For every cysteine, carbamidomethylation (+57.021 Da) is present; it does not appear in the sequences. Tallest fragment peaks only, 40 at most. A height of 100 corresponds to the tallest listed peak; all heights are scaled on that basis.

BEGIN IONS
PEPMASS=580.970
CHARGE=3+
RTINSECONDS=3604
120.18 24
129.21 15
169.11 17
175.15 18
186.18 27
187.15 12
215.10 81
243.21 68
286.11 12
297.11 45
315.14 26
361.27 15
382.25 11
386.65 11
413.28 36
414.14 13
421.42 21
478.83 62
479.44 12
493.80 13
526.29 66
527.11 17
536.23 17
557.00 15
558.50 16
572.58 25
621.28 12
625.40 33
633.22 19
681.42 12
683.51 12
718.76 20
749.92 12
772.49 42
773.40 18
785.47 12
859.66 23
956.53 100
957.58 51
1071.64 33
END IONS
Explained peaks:
  120.18 imm(F)
  175.15 y1
  215.10 a2
  243.21 b2
  413.28 y3
  414.14 y3 isotope
  421.42 y7-H2O++
  478.83 y8++
  526.29 y4
  527.11 y4 isotope
  536.23 y9++
  625.40 y5
  749.92 y13++
  772.49 y6
  773.40 y6 isotope
  785.47 b7
  859.66 y7
  956.53 y8
  957.58 y8 isotope
  1071.64 y9
Likeliest peptide: IEEGQIDPSFVITHR (prob. 0.99)
Modified residues: none
Chemical formula: C77H121N21O25
Calculated monoisotopic mass: 1739.8842 Da
Share of listed intensity explained: 68%
Backbone bonds with an ion: 9 of 14
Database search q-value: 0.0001
Precursor neutral mass: 1739.888 Da
Stretches of unproven order: I1-E2, E3-I6, T13-H14

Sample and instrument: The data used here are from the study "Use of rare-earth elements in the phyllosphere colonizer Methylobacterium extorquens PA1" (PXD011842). Sample from Methylorubrum extorquens PA1. Sample conditions: strain: PA1; material: bacterial cells; setting: in planta (Arabidopsis thaliana phyllosphere). The digest was prepared with trypsin. Run on Orbitrap Fusion, fragmented with HCD. Low-resolution MS/MS; allow 0.5 m/z on fragment masses.